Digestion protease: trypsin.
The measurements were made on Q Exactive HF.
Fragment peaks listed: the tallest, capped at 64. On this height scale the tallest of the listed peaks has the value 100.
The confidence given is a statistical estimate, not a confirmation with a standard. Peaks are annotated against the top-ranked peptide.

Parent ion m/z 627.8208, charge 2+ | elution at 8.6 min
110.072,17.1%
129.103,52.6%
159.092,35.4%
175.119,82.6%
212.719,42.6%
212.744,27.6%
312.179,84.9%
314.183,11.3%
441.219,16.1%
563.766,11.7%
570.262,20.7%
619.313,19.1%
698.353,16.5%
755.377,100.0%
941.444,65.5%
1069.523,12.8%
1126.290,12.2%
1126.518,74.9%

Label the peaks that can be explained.
immonium H (110.072), immonium W (159.092), y1 (175.119), y2 (312.179), b4 (314.183), y3 (441.219), y10(2+) (563.766), y4 (570.262), parent-NH3(2+) (619.313), y5 (698.353), y6 (755.377), y7 (941.444), y9 (1069.523), y10 (1126.518)

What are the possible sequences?
KGGAWGKEEHR
Confidence: 0.99
Close rivals: none close

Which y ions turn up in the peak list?
y1, y2, y3, y4, y5, y6, y7, y9 and y10.